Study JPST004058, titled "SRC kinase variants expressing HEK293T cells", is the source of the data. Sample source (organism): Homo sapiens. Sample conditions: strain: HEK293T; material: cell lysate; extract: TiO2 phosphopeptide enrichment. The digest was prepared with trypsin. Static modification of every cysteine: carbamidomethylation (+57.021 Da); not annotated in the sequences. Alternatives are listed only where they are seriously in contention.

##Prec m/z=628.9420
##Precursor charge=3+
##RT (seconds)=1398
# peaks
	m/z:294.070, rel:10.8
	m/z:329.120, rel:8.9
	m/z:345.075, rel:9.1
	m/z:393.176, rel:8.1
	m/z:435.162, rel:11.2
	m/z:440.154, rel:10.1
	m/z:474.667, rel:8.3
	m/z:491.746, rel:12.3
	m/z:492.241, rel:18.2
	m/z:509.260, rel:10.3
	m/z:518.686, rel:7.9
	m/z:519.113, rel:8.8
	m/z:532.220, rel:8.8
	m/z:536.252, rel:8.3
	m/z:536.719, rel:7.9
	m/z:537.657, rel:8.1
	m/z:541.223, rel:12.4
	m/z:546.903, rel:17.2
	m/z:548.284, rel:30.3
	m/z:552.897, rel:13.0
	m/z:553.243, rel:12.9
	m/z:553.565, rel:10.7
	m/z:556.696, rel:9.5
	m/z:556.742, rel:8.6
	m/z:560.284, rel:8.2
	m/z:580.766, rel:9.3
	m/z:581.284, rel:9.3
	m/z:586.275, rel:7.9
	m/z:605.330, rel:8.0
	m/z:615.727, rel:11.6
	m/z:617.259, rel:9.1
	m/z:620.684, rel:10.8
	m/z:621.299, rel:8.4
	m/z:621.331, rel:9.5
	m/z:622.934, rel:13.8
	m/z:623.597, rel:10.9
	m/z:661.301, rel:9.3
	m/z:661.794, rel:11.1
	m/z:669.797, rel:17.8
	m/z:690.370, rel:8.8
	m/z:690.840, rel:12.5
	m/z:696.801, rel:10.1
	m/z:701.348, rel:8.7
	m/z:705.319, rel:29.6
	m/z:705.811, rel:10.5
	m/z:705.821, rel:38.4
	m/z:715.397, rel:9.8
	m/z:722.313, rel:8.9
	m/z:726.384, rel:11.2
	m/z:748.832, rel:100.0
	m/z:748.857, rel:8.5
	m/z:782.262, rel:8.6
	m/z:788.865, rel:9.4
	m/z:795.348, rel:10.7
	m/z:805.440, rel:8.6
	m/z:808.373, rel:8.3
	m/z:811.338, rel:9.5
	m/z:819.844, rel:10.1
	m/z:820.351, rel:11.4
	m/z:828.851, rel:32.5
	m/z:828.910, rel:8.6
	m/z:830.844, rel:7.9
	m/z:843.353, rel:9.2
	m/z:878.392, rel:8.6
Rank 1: EVCSAY(+79.97)LGLHDNDRR
Estimated confidence: firm
Modifications: phosphorylation on Y6 | Intensity explained: 40% | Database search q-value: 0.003 | Neutral mass: 1883.804 Da | Specificity: one end was not made by the enzyme
Peaks accounted for: y4 560.284, y8++ 491.746, y9++ 548.284, y10++ 669.797, y11++ 705.319, y12++ 748.832, y13++ 828.851, y14++ 878.392, y6-NH3 795.348, y11-NH3++ 696.801, y13-H2O++ 819.844, y13-NH3++ 820.351, precursor-H2O+++ 622.934, y11++ iso1 705.821